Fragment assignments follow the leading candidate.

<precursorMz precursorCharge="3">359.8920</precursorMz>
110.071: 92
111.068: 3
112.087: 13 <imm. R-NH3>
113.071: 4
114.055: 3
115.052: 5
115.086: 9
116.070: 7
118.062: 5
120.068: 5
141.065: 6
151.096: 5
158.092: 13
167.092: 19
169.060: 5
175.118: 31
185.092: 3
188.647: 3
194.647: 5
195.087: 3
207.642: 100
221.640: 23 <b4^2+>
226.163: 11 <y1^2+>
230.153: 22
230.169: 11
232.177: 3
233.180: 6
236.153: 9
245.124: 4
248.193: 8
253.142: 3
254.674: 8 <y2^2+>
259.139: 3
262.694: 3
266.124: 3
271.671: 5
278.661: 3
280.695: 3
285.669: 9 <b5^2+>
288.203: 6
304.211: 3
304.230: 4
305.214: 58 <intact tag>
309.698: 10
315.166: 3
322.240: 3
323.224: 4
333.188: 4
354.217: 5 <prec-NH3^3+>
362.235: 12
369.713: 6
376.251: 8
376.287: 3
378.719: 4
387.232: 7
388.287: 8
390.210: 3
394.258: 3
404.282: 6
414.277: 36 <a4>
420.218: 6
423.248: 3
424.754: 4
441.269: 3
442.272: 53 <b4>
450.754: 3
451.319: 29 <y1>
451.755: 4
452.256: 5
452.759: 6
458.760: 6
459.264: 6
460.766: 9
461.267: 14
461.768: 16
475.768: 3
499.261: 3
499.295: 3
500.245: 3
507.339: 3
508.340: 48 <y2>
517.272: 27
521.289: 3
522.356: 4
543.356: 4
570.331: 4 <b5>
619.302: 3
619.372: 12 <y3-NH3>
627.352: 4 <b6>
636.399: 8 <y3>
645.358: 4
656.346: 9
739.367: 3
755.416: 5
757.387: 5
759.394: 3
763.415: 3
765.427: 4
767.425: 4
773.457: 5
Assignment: SRVVQGK[+304.2071]
Match confidence: 0.20
Other possibilities: [+304.2071]-VRPSASR selected as M+1 (confidence 0.15); another sequence or form (confidence 0.65)
Precursor neutral mass: 1076.654 Da

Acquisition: Origin (species): Homo sapiens. Proteins were digested with trypsin. Mass spectrometer: Orbitrap Exploris 480. Fragmentation method: HCD.